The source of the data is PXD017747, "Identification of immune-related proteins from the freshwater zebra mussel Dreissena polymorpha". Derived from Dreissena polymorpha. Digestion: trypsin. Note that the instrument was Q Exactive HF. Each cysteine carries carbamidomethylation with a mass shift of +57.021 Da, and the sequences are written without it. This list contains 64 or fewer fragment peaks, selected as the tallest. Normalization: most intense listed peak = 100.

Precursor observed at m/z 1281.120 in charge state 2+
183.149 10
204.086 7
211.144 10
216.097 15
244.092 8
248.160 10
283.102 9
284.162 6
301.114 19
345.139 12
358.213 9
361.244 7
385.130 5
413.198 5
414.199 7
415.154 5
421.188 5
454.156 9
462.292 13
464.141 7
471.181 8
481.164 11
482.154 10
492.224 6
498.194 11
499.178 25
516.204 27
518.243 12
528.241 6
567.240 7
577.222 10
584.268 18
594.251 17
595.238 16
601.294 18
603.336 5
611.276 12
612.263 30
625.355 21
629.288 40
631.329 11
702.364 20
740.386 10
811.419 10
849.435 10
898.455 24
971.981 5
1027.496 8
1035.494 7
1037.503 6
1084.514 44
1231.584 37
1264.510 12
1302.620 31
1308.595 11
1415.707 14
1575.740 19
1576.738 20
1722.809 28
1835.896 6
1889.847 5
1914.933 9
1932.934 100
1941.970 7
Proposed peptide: TNEGNIPIFCLAFGESADYTLTK - 0.99
Modifications: only the fixed ones | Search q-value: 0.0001 | Neutral mass: 2560.225 Da
Labelled peaks:
ion	m/z
y2	248.160
y3	361.244
y4	462.292
y5	625.355
y6	740.386
y7	811.419
y8	898.455
y9	1027.496
y10	1084.514
y11	1231.584
y12	1302.620
y13	1415.707
y14	1575.740
y15	1722.809
y16	1835.896
y17	1932.934
b2	216.097
b3	345.139
b5	516.204
b6	629.288
y17-H2O	1914.933
b4-NH3	385.130
b5-H2O	498.194
b5-NH3	499.178
b6-H2O	611.276
b6-NH3	612.263
a6	601.294
int(IP-CO)	183.149
int(IP)	211.144
int(NE)	244.092
int(NEG-H2O)	283.102
int(NEG)	301.114
int(PIF)	358.213
int(EGNI)	414.199
int(NEGN)	415.154
int(IFC)	421.188
int(FCLA)	492.224
int(PIFC)	518.243
int(PIFCL)	631.329
int(PIFCLA)	702.364
y14 isotope	1576.738